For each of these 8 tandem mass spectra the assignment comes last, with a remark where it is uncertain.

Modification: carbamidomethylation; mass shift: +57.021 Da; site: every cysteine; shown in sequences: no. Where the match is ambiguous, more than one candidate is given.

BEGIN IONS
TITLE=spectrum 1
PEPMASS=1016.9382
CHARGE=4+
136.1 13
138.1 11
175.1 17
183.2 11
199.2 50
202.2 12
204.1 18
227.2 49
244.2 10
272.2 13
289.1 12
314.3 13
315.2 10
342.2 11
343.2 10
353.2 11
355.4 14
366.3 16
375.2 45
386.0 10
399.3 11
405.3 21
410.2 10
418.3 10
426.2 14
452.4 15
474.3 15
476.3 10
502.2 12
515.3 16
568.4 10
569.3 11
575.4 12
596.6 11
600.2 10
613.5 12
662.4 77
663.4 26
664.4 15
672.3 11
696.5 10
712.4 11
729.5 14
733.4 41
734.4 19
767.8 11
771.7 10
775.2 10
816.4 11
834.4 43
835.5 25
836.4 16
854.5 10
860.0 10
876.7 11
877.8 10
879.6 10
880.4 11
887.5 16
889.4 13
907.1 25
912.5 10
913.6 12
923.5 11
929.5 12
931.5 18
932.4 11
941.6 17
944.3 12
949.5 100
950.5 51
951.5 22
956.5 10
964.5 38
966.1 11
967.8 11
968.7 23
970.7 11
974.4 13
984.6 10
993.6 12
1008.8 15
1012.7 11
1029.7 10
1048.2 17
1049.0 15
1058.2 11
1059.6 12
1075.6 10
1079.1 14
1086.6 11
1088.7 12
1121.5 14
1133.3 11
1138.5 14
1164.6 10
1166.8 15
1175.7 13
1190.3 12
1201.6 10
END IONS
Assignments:
y1 175.1
y3 375.2
y4 474.3
y5 575.4
y6 662.4
y7 733.4
y8 834.4
y9 949.5
y20^2 1058.2
b2 227.2
b3 314.3
b5 515.3
b9 929.5
y9-H2O 931.5
b4-H2O 410.2
b7-NH3 712.4
b9-NH3 912.5
a2 199.2
y6+i 663.4
y7+i 734.4
y8+i 835.5
y9-H2O+i 932.4
y9+i 950.5
Rank 1: LLSNSVDAECEGGST(ph)PRPPEDALS(ph)GDSDVDTASTVSLR
Match probability: 25%
Other possibilities: LLSNSVDAECEGGST(ph)PRPPEDALSGDS(ph)DVDTASTVSLR, probability 20%; LLSNSVDAECEGGS(ph)TPRPPEDALS(ph)GDSDVDTASTVSLR, probability 10%; LLSNSVDAECEGGS(ph)TPRPPEDALSGDS(ph)DVDTASTVSLR, probability 10%
The site of the modification is ambiguous.

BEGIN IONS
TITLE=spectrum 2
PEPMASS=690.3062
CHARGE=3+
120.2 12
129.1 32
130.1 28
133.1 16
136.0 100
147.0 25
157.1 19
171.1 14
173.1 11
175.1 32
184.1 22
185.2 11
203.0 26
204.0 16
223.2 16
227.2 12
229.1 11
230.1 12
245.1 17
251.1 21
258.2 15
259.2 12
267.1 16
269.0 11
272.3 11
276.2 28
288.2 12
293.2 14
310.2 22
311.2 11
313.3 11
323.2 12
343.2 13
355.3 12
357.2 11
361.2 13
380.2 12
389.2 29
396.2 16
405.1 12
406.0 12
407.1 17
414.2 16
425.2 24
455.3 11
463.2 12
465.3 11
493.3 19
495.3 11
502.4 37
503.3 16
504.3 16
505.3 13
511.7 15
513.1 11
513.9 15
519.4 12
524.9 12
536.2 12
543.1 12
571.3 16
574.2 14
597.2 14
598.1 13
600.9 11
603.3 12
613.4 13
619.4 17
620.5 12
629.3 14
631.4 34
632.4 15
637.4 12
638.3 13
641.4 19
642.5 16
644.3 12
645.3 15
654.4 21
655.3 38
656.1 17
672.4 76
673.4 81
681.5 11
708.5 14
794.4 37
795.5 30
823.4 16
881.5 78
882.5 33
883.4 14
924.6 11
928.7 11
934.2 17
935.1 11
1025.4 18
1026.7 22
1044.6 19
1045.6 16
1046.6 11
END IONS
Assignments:
y1 147.0
y2 276.2
y3 389.2
y4 502.4
y5 631.4
y6 794.4
y7 881.5
b2 203.0
b9 1025.4
b11^2 638.3
y1-H2O 129.1
y2-H2O 258.2
y5-H2O 613.4
b4-H3PO4 414.2
a2 175.1
imm Y 136.0
y4+i 503.3
y5+i 632.4
y7+i 882.5
Rank 1: TTKT(ph)PEDGDYSYEIIEK
Match probability: 80%
Other possibilities: TT(ph)KTPEDGDYSYEIIEK, probability 10%; T(ph)TKTPEDGDYSYEIIEK, probability 5%
The site of the modification is ambiguous.

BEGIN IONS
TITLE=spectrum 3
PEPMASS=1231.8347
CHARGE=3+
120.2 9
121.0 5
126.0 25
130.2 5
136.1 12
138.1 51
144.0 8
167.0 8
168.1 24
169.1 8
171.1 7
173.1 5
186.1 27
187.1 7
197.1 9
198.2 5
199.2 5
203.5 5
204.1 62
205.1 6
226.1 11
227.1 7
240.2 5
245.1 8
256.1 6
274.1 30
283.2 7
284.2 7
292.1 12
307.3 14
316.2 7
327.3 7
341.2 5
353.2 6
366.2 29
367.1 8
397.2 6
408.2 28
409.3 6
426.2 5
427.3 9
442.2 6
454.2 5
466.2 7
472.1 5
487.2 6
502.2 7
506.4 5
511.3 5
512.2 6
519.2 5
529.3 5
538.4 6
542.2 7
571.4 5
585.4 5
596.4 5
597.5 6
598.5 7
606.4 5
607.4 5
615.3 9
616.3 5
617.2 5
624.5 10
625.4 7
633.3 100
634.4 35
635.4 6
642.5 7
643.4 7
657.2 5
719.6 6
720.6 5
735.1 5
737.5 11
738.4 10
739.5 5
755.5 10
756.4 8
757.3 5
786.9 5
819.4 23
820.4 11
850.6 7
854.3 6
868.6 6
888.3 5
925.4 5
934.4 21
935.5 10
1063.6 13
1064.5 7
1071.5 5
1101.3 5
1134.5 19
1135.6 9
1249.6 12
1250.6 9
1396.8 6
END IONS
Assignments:
y2 307.3
y3 408.2
y5 633.3
y7 819.4
y8 934.4
y9 1063.6
y10 1134.5
y11 1249.6
b2 171.1
b4 341.2
b6 529.3
b7 642.5
b8 755.5
b9 868.6
y1-NH3 130.2
y4-NH3 519.2
y5-H2O 615.3
b6-H2O 511.3
b7-H2O 624.5
b8-H2O 737.5
b9-H2O 850.6
imm F 120.2
imm Y 136.1
y3+i 409.3
y5+i 634.4
y7+i 820.4
y8+i 935.5
y9+i 1064.5
y10+i 1135.6
y11+i 1250.6
Rank 1: GLLGTSLLLDTVES(ph)ES(ph)DDEYFDAEDGEPQTCK
Match probability: 30%
Other possibilities: GLLGTSLLLDT(ph)VES(ph)ESDDEYFDAEDGEPQTCK, probability 30%; GLLGTSLLLDT(ph)VESES(ph)DDEYFDAEDGEPQTCK, probability 25%; GLLGTSLLLDTVES(ph)ESDDEY(ph)FDAEDGEPQTCK, probability 5%
The site of the modification is ambiguous.

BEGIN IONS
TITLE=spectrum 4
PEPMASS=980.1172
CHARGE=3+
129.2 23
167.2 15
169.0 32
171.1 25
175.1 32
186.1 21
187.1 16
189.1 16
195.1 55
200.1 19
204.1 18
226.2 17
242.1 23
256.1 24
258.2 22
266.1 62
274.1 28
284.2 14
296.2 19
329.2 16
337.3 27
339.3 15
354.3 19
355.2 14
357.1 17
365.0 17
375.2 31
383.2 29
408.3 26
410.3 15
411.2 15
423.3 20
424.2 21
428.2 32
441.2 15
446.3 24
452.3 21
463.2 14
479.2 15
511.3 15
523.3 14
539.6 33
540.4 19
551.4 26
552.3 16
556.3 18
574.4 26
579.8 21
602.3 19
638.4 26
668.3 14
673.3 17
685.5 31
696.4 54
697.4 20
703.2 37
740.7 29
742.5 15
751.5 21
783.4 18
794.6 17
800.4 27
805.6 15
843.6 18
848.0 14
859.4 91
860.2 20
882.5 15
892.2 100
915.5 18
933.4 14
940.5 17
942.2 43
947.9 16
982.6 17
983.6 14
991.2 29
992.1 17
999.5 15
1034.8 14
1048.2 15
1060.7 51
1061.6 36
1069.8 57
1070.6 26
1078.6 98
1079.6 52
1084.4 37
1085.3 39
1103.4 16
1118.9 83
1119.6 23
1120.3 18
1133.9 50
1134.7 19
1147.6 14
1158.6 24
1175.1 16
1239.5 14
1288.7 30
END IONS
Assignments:
y1 175.1
y5 696.4
y9 1158.6
y14^2 843.6
y17^2 991.2
y18^2 1034.8
y20^2 1118.9
b2 189.1
b4 375.2
b5 446.3
b6 574.4
b7 703.2
b8 800.4
b24^2 1239.5
y9-H3PO4 1060.7
y10-H3PO4 1147.6
y14-H3PO4^2 794.6
b2-H2O 171.1
b3-H2O 242.1
b4-H2O 357.1
b5-H2O 428.2
b6-H2O 556.3
y17-H3PO4^2 or y16^2 942.2
y19^2 or y20-H3PO4^2 1069.8
y5+i 697.4
Rank 1: TSADAQEPASPVVSPQQSPPTS(ph)PHTWR
Match probability: 50%
Other possibilities: TSADAQEPASPVVSPQQS(ph)PPTSPHTWR, probability 35%; TSADAQEPASPVVSPQQSPPT(ph)SPHTWR, probability 10%
The site of the modification is ambiguous.

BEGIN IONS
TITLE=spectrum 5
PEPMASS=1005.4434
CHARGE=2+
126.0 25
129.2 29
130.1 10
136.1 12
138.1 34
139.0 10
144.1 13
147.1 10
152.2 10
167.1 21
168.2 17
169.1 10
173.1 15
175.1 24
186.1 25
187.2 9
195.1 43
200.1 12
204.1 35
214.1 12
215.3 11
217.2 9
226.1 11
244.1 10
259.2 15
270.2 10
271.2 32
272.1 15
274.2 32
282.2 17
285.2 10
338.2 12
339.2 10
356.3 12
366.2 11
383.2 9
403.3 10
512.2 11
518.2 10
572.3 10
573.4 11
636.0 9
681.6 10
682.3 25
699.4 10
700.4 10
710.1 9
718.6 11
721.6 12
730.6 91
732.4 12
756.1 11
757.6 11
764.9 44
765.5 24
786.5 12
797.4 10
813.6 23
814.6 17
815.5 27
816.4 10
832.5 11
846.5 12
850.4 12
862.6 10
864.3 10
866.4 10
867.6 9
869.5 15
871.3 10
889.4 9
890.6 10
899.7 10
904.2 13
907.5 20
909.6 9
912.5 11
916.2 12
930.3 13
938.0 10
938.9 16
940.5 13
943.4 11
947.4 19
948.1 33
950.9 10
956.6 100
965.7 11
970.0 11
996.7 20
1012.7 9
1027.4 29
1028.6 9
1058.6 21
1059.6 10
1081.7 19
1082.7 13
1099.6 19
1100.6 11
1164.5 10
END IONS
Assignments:
y1 175.1
y2 274.2
y3 403.3
y4 518.2
y7 815.5
y8 943.4
b2 195.1
b3 282.2
b5 512.2
b7 700.4
y7-H2O 797.4
y10-H3PO4 1099.6
b7-H2O 682.3
a2 167.1
a4 383.2
parent-H3PO4^2 956.6
parent-H2O^2 996.7
y7+i 816.4
y10-H3PO4+i 1100.6
Rank 1: GHSETSTLSS(ph)QPSIDEVR
Match probability: 50%
Other possibilities: GHSETSTLS(ph)SQPSIDEVR, probability 45%
The site of the modification is ambiguous.

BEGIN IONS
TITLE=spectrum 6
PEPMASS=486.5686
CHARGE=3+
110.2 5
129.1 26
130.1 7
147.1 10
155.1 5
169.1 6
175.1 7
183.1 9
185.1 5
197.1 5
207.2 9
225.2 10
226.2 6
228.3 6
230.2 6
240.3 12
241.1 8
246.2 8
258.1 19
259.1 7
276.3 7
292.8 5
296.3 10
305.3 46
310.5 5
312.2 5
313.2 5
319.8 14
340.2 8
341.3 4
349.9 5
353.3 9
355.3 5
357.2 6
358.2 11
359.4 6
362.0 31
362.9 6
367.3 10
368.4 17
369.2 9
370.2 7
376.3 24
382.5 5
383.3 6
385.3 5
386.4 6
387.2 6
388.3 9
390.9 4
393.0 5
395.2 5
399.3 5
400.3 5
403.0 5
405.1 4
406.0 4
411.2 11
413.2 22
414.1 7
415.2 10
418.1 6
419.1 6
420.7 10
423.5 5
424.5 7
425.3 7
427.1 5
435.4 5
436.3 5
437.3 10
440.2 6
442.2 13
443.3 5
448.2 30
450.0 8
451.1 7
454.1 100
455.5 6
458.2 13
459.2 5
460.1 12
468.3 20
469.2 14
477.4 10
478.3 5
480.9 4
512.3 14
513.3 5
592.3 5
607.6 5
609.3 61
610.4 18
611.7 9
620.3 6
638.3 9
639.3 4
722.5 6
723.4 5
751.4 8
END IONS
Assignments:
y1 175.1
y2 276.3
y3 413.2
y4 512.3
y5 609.3
y5^2 305.3
y6 722.5
y6^2 362.0
b2 225.2
y2-H2O 258.1
b6-H3PO4 638.3
b6-H3PO4^2 319.8
b7-H3PO4 751.4
b7-H3PO4^2 376.3
y3^2 or b2-H2O 207.2
parent-H3PO4^3 454.1
y3+i 414.1
y4+i 513.3
y5+i 610.4
b6-H3PO4+i 639.3
Rank 1: HST(ph)KSDLPVHTR
Match probability: 55%
Other possibilities: HSTKS(ph)DLPVHTR, probability 40%
The site of the modification is ambiguous.

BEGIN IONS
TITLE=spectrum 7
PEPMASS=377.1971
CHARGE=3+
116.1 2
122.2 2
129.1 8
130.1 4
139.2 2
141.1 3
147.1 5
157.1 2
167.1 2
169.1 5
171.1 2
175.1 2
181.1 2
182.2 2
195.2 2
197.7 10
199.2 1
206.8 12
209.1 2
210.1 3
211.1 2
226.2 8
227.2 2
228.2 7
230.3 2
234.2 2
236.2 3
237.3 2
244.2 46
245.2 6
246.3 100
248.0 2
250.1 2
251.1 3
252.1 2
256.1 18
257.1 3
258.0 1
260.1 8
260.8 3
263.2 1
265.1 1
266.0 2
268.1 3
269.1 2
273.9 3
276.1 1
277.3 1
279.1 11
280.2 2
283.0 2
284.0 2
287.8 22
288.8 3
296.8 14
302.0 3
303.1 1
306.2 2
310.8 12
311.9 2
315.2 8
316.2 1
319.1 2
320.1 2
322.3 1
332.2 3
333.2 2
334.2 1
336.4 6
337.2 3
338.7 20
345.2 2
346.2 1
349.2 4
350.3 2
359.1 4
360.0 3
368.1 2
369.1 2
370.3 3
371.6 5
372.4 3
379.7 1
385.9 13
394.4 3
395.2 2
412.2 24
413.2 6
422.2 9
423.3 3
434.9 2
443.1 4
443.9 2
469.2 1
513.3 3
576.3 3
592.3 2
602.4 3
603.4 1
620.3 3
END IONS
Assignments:
y1 147.1
y2 244.2
y3 315.2
y4 412.2
y4^2 206.8
y5 513.3
b2 256.1
y2-H2O 226.2
y6-H2O^2 296.8
b4-H3PO4 422.2
b5-H3PO4^2 260.1
b6-H3PO4^2 310.8
a2 228.2
a1 or y1-H2O 129.1
y4+i 413.2
b4-H3PO4+i 423.3
Rank 1: RVPS(ph)PTPAPK
Match probability: 95%
Other possibilities: RVPSPT(ph)PAPK, probability 5%
The site of the modification is ambiguous.
Elemental formula: C47H81N14O16P
Monoisotopic mass: 1128.5693 Da

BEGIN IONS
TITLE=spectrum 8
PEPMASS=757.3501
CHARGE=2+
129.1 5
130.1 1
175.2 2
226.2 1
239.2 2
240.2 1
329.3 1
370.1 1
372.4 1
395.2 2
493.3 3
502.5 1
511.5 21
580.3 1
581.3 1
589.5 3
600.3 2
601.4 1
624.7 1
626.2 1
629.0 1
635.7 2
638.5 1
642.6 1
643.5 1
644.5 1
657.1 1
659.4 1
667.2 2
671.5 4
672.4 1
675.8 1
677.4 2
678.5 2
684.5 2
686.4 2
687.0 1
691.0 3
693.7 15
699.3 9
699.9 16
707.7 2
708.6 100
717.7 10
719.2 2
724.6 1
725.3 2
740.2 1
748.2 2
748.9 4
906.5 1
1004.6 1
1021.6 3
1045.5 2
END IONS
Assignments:
y7 671.5
y10 1021.6
y10^2 511.5
b2 239.2
b4 493.3
b4-H3PO4 395.2
parent-H3PO4^2 708.6
y7+i 672.4
Rank 1: THSS(ph)PPRAPSSPGR
Match probability: 85%
Other possibilities: THS(ph)SPPRAPSSPGR, probability 10%
The site of the modification is ambiguous.
Elemental formula: C59H97N22O23P
Monoisotopic mass: 1512.6835 Da

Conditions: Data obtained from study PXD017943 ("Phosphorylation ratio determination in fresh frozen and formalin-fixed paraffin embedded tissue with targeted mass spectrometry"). The sample derives from Homo sapiens. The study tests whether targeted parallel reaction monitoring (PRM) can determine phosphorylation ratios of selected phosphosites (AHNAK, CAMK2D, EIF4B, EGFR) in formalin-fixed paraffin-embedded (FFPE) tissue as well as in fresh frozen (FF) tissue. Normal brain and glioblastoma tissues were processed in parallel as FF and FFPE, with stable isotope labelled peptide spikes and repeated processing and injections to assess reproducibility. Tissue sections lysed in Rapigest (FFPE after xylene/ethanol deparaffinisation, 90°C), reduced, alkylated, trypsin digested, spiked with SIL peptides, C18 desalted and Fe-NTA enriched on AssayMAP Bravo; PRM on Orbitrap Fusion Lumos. Instrument for these spectra: Orbitrap Fusion Lumos. Fragment masses are of low resolution, good to about 0.5 m/z.